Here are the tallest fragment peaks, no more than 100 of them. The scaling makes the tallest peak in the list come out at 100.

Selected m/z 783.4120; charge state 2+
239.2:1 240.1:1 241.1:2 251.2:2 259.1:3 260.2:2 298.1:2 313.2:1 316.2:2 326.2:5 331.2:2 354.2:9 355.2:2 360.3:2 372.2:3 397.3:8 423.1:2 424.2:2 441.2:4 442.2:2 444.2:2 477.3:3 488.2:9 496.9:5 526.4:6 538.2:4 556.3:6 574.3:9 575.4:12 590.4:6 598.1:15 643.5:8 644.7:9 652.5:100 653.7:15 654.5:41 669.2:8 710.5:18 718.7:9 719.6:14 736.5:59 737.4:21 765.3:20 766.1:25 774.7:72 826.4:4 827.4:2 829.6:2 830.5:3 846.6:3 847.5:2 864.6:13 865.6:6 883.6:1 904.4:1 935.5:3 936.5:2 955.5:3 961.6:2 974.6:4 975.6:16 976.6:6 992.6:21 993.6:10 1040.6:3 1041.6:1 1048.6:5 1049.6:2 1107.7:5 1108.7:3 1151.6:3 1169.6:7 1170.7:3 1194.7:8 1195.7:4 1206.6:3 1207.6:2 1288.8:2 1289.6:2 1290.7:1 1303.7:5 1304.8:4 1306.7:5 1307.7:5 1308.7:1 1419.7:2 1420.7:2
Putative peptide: EEISDQKPIEHIK (99%)
PTMs: none
Precursor mass error: -0.2 ppm
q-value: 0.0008
From protein: SWI/SNF complex subunit SWI3 (SWI3, P32591)
Position in protein: 642-654
Order not fixed by the main ion series: P8-I9, I12-K13
Matched peaks: 241.1 [b2-H2O], 259.1 [b2], 354.2 [b3-H2O], 355.2 [b3-H2O iso1], 372.2 [b3], 397.3 [y3], 441.2 [b4-H2O], 496.9 [y8²⁺], 526.4 [y4], 556.3 [b5-H2O], 574.3 [b5], 598.1 [y10²⁺], 654.5 [y11²⁺], 736.5 [y6], 737.4 [y6 iso1], 774.7 [precursor-H2O²⁺], 830.5 [b7], 846.6 [y7-H2O], 864.6 [y7], 865.6 [y7 iso1], 974.6 [y8-H2O], 975.6 [y8-NH3], 976.6 [y8-NH3 iso1], 992.6 [y8], 993.6 [y8 iso1], 1040.6 [b9], 1041.6 [b9 iso1], 1107.7 [y9], 1108.7 [y9 iso1], 1151.6 [b10-H2O], 1169.6 [b10], 1170.7 [b10 iso1], 1194.7 [y10], 1195.7 [y10 iso1], 1288.8 [b11-H2O], 1306.7 [b11], 1307.7 [y11], 1308.7 [y11 iso1]

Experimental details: The sample was prepared from Saccharomyces cerevisiae. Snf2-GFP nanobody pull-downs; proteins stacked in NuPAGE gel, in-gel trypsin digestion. Experimental condition: material: Snf2-GFP affinity purification; extract: GFP nanobody pull-down, in-gel trypsin digest. Enzyme used for proteolysis: trypsin. The peptides were measured on Orbitrap Fusion. Fragment m/z values are accurate only to about 0.5.